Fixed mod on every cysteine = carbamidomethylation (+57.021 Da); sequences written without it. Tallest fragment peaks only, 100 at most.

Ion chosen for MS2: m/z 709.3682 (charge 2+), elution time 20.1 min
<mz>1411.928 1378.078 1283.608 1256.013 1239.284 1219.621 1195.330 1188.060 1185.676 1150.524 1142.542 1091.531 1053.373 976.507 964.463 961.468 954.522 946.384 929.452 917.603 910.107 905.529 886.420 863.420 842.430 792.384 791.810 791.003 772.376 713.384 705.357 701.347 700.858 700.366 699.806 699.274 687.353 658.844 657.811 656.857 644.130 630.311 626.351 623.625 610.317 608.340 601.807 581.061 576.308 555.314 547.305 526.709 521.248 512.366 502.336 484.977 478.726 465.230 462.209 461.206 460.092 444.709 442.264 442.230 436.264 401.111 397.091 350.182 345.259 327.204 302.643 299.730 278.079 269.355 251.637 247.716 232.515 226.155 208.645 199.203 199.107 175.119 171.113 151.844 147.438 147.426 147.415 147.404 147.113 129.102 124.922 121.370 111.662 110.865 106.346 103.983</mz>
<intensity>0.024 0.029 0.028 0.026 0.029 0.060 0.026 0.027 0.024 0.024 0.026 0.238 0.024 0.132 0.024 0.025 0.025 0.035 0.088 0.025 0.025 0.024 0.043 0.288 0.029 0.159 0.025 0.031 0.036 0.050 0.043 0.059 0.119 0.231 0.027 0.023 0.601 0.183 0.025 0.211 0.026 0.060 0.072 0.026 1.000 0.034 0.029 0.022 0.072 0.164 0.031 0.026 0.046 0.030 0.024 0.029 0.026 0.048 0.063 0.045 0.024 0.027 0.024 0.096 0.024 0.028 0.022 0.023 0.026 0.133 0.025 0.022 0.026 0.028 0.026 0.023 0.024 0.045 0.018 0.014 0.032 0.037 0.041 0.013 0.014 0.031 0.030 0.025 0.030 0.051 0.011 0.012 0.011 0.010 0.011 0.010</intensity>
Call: TPKDIASENSISR (0.99)
Mods: none | Formula: C58H100N18O23 | Calculated mass: 1416.7209 Da | Observed mass: 1416.722 Da
Assignments:
175.119 → y(1)
576.308 → y(5)
705.357 → y(6)
792.384 → y(7)
863.420 → y(8)
976.507 → y(9)
1091.531 → y(10)
1219.621 → y(11)
610.317 → y(11)^2
658.844 → y(12)^2
199.107 → b(2)
327.204 → b(3)
442.230 → b(4)
555.314 → b(5)
626.351 → b(6)
713.384 → b(7)
842.430 → b(8)
601.807 → y(11)-17^2
608.340 → b(6)-18
171.113 → a(2)
700.366 → p-18^2
700.858 → p-17^2
226.155 → internal-PK

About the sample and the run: MS/MS fragmentation: HCD. Source: synthetic peptides.